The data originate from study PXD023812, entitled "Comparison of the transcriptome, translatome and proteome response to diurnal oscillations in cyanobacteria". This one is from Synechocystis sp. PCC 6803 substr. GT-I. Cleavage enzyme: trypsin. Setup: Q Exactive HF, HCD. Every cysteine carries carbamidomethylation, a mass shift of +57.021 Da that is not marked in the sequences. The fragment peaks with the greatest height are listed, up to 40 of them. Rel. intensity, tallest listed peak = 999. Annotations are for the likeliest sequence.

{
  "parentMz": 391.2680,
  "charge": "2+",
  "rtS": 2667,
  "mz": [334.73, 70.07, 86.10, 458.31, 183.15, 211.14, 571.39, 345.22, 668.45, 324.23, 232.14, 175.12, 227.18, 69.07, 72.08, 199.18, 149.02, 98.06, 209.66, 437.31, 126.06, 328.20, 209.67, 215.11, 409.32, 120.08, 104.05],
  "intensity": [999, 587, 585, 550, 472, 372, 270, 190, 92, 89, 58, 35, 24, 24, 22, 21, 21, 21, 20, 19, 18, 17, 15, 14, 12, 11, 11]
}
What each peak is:
175.12  y1
232.14  y2
345.22  y3
458.31  y4
571.39  y5
668.45  y6
334.73  y6^2
211.14  b2
324.23  b3
437.31  b4
215.11  y2-17
328.20  y3-17
183.15  a2
409.32  a4
199.18  int(LL-28)
227.18  int(LL)
70.07  P immonium
86.10  L/I immonium
Proposed peptides:
1. IPLLIGR (prob. 0.99)
Formula: C37H68N10O8; Precursor error: -0.9 ppm; Explained intensity: 96%; Backbone bonds with an ion: 6 of 6; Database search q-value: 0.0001; Source protein: Aconitate hydratase B (acnB, P74582); Protein's organism: Synechocystis sp.; Residues the ladder does not order: none